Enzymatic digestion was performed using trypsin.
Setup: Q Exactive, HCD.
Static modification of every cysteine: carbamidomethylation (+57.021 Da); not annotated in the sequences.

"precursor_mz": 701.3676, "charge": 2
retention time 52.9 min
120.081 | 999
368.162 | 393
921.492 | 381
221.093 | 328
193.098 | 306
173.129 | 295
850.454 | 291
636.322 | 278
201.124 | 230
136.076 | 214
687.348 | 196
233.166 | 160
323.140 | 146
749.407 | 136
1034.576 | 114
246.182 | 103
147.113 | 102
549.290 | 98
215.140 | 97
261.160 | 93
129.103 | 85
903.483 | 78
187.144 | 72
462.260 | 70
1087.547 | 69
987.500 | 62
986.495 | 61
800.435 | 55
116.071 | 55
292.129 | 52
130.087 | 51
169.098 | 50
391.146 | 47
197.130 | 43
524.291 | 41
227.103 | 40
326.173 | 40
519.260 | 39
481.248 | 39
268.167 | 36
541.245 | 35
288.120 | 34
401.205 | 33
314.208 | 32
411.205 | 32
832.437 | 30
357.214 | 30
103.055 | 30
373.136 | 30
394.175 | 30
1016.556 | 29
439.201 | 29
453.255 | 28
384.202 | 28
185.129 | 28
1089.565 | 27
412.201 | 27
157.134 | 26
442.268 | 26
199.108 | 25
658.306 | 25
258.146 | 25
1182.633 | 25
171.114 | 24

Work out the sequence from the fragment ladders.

Precursor record: m/z 701.3676 | charge 2+ | neutral mass 1400.721 Da.

y series (read from the C-terminus; start 19.018, water plus a proton):
y1 147.113: +128.095 = K
y2 246.182: +99.069 = V
y4 462.260: +216.078 = possibly D + T, or E + S (order not shown)
y5 549.290: +87.030 = S
y6 636.322: +87.032 = S
y7 749.407: +113.085 = L/I
y8 850.454: +101.047 = T
y9 921.492: +71.038 = A
y10 1034.576: +113.084 = L/I
Remaining mass between the last y ion and MH+: 367.15 = residues left unassigned

The b series is read from the N-terminus and starts from a proton (1.007):
b2 221.093: +220.086 = possibly G + Y (order not shown)
b3 368.162: +147.069 = F
b4 481.248: +113.086 = L/I

Partial sequence: (220.086 Da)FLATLSS(216.078 Da)VK. I and L are not distinguished.

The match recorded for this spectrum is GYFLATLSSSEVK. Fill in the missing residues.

GY weighs 220.085, for the gap of 220.086.
SE weighs 216.075, for the gap of 216.078.
The whole peptide comes to 1400.719 Da, against 1400.721 measured.

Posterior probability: 0.99
Fragment matches: 147.113 -> y1 +K, 246.182 -> y2 +V, 462.260 -> y4 +SE, 549.290 -> y5 +S, 636.322 -> y6 +S, 749.407 -> y7 +L, 850.454 -> y8 +T, 921.492 -> y9 +A, 1034.576 -> y10 +L, 221.093 -> b2 +GY, 368.162 -> b3 +F, 481.248 -> b4 +L, 129.103 -> y1-H2O, 130.087 -> y1-NH3, 357.214 -> y3-H2O, 832.437 -> y8-H2O, 903.483 -> y9-H2O, 193.098 -> a2, 453.255 -> a4, 157.134 -> internal LA-CO, 173.129 -> internal LS-CO, 185.129 -> internal LA, 187.144 -> internal TL-CO, 197.130 -> internal TL-H2O, 201.124 -> internal LS, 215.140 -> internal TL, 233.166 -> internal FL-CO, 261.160 -> internal FL, 391.146 -> internal SSSE, 120.081 -> imm F, 136.076 -> imm Y